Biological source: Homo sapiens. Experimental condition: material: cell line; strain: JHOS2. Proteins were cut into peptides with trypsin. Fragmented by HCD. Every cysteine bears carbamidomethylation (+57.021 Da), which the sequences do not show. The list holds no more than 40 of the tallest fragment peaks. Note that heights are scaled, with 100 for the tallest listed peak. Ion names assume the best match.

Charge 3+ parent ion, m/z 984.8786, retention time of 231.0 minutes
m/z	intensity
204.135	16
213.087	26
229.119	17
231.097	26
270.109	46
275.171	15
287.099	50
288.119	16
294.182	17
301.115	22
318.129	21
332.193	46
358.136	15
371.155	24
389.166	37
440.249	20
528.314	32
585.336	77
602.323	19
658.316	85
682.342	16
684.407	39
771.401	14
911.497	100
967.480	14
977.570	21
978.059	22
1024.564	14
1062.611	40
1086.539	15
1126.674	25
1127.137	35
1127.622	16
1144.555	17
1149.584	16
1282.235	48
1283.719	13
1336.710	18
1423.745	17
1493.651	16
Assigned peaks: {"204.135": "y2 +GK", "275.171": "y3 +A", "332.193": "y4 +G", "528.314": "y6 +PV", "585.336": "y7 +G", "684.407": "y8 +V", "1062.611": "y22^2", "1282.235": "y26^2", "288.119": "b3 +ASE", "389.166": "b4 +T", "270.109": "b3-H2O", "371.155": "b4-H2O", "682.342": "b7-H2O", "213.087": "internal-ET-H2O", "231.097": "internal-ET", "318.129": "internal-SET", "440.249": "internal-PTLQ"}
Leading candidate: ASETPTLQGLSFTVRPGELLAVVGPVGAGK selected as M+1 [medium] or ASETPTLQ[+0.9840]GLSFTVRPGELLAVVGPVGAGK [very low]
Either deamidation, or the instrument picked a heavier isotope.
Protein's organism: Homo sapiens